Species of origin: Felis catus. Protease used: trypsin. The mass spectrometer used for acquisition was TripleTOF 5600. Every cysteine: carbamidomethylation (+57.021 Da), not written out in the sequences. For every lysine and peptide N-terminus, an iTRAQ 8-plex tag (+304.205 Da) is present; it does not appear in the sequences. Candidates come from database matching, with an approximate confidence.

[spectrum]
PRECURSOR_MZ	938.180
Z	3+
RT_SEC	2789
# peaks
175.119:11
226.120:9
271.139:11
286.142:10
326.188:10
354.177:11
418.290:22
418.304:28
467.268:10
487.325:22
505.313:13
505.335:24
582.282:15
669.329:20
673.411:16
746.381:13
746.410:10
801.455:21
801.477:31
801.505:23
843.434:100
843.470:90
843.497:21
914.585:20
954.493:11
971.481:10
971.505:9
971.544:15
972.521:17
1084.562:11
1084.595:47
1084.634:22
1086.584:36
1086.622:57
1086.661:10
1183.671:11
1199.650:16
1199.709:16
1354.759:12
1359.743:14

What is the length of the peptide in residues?
The peptide has 25 residues.

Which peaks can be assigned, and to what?
y1 +R (175.119), y8 (746.410), y9 +P (843.434), y10 +Q (971.505), y11 +L (1084.595), y12 +V (1183.671), y14 +GN (1354.759), b1 +L (418.304), b2 +S (505.335), b4 +PA (673.411), b5 +Q (801.477), b6 +L (914.585), b8 +GD (1086.622), b9 +I (1199.709), b10 +C (1359.743), y10-NH3 (954.493), b2-H2O (487.325), internal-QP (226.120), internal-LGD (286.142), internal-QPGA (354.177), internal-PAQLG (467.268)

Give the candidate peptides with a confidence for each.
{"LSPAQLGDICVGNVLQPGAGAIMAR": "very strong, 99%"}